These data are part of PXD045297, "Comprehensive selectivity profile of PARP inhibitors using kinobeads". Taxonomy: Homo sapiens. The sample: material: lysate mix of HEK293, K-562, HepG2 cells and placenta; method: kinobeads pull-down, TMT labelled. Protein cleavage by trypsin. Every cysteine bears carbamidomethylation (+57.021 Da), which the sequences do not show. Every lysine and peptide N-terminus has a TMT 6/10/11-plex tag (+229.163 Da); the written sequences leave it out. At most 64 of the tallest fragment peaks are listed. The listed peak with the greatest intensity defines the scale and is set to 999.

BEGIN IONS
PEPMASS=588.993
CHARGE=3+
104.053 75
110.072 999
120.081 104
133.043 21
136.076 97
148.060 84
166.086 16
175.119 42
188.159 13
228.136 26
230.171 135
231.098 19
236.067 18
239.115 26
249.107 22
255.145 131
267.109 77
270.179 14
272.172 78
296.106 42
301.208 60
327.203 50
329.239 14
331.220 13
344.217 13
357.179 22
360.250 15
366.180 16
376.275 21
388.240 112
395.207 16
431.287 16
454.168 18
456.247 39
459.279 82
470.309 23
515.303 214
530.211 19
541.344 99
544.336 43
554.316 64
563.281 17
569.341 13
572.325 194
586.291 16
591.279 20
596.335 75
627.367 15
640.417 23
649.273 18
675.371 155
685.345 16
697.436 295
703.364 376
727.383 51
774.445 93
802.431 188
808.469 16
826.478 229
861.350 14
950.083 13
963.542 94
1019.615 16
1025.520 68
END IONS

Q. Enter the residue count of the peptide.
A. Its length is 15 residues.

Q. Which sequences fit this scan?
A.
1) ASPSMVHEGVAVVPR: near certain, 99%

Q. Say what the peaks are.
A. 175.119 (y1 +R), 272.172 (y2 +P), 470.309 (y4 +VV), 541.344 (y5 +A), 640.417 (y6 +V), 697.436 (y7 +G), 826.478 (y8 +E), 963.542 (y9 +H), 301.208 (b1 +A), 388.240 (b2 +S), 572.325 (b4 +PS), 703.364 (b5 +M), 802.431 (b6 +V), 563.281 (b9^2 +HEG), 255.145 (y2-17), 808.469 (y8-18), 554.316 (b4-18), 675.371 (a5), 228.136 (internal GVA), 239.115 (internal HE-28), 267.109 (internal HE), 327.203 (internal GVAV), 357.179 (internal EGVA), 366.180 (internal VHE), 104.053 (immonium M), 110.072 (immonium H), 230.171 (intact tag)

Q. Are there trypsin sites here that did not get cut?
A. Count: 0.

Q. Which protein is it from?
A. Serine/threonine-protein kinase/endoribonuclease IRE1 (ERN1, O75460), residues 295 to 309.

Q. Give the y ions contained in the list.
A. y1, y2, y4, y5, y6, y7, y8 and y9.